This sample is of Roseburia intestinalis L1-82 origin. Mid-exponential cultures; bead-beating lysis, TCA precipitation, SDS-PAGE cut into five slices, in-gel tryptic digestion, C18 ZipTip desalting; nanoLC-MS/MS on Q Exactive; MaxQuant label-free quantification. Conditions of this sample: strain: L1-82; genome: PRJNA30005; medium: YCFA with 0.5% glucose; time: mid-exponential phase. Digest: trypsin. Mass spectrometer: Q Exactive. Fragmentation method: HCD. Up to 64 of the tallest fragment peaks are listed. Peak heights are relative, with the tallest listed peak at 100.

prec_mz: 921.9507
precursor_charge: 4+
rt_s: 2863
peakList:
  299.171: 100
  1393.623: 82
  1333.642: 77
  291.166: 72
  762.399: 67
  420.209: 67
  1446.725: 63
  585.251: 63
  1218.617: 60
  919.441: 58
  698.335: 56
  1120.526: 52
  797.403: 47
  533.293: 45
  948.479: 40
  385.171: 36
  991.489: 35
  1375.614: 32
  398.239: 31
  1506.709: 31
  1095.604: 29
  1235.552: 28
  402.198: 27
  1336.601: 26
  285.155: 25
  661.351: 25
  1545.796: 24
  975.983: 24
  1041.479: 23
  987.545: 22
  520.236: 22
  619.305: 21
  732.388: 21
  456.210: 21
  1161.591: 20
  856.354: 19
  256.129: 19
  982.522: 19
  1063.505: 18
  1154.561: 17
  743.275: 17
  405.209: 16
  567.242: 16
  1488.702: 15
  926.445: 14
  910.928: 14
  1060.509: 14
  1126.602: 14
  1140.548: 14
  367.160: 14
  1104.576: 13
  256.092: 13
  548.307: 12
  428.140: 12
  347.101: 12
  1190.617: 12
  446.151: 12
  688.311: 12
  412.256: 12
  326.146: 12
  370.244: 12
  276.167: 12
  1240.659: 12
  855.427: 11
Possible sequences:
* EVPGTEAEIVGKLPNNAGC(+57.02)EIIGTDGDWTQIESGK (fairly high)
PTMs: carbamidomethylation on C19
Monoisotopic mass: 3683.7625 Da
Error: +3.0 ppm
Cleavages seen: 13 of 34
Marked peaks:
y13: 1393.623
y3: 291.166
y7: 762.399
y4: 420.209
int PGTEAE: 585.251
y10: 1120.526
y5: 533.293
y8: 948.479
int PGTE: 385.171
y13-H2O: 1375.614
y14: 1506.709
y11: 1235.552
y4-H2O: 402.198
y12: 1336.601
y6: 661.351
int PGTEA: 456.210
int PGT: 256.129
y9: 1063.505
y14-H2O: 1488.702
b9: 926.445
int GC(+57.02)E: 347.101
y13-H2O^2: 688.311
int PNN: 326.146
Looks chimeric with: VAQVLDGGLC(+57.02)VIVDETR, charge 2, m/z 922.48; its peaks: y2 276.167, b3 299.171, b4 398.239, y3 405.209, y4 520.236, y5 619.305, y6 732.388, y8 991.489, y9 1104.576, y10 1161.591, y11 1218.617, y12 1333.642, y13 1446.725, y14 1545.796